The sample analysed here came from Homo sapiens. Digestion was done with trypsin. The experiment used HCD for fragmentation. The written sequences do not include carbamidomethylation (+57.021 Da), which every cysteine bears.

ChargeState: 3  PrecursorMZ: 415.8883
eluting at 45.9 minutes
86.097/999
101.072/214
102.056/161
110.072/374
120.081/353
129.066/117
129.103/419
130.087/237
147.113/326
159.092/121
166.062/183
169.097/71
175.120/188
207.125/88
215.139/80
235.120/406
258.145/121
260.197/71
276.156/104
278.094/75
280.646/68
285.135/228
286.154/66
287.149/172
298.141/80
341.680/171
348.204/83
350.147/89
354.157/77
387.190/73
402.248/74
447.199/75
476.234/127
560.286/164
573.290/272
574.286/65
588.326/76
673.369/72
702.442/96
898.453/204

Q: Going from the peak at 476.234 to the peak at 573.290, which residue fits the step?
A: A residue mass of 97.053, that of proline (P), matches the observed gap of 97.056.

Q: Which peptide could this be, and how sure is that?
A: LPHPDLPAEEK
Estimated confidence: near certain
Other contenders: none in contention

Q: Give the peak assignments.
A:
imm. L/I	86.097
imm. E	102.056
imm. H	110.072
y1-18	129.103
y1-17	130.087
y1	147.113
int. PA	169.097
int. PH-28	207.125
int. PH	235.120
y2-18	258.145
y2	276.156
b5^2	280.646
y5^2	287.149
int. PAE	298.141
b3	348.204
int. HPD	350.147
y3-18	387.190
int. PHPD	447.199
y4	476.234
b5	560.286
y5	573.290
b6	673.369
y8	898.453

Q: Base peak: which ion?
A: m/z 86.097 is assigned as imm. L/I, that is, the immonium ion of leucine or isoleucine.

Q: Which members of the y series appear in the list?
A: y1, y2, y4, y5 and y8.